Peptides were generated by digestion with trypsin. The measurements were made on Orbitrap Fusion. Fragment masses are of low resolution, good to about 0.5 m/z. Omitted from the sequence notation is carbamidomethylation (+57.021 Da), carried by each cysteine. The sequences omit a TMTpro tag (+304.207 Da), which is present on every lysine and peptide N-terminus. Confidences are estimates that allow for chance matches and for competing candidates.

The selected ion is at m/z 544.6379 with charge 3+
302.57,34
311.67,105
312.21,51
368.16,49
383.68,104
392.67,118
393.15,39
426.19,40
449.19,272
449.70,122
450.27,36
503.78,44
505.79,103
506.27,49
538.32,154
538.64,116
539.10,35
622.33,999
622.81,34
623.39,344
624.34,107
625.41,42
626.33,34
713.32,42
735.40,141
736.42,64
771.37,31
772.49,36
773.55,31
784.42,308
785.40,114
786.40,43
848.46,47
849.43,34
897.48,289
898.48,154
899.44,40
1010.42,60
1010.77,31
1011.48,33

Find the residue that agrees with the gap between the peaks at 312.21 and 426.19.
Taking the difference yields 113.98, in agreement with asparagine (N), residue mass 114.04.

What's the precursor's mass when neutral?
Using (m/z − 1.00728) × 3, the mass is 1630.892 Da.

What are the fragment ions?
311.67 = y5^2; 312.21 = y2; 368.16 = y6^2; 392.67 = b4^2; 426.19 = y3; 449.19 = b5^2; 505.79 = b6^2; 538.64 = precursor-H2O^3; 622.33 = y5; 713.32 = b3; 735.40 = y6; 736.42 = y6 13C; 784.42 = b4; 785.40 = b4 13C; 848.46 = y7; 897.48 = b5; 898.48 = b5 13C; 1010.42 = b6

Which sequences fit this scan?
FCTALLPVNHR (confidence 0.99)

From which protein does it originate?
Phospholipase A1 member A (PLA1A, F6REC7), residues 461 to 471; the same sequence is also encoded elsewhere (other genes: 1).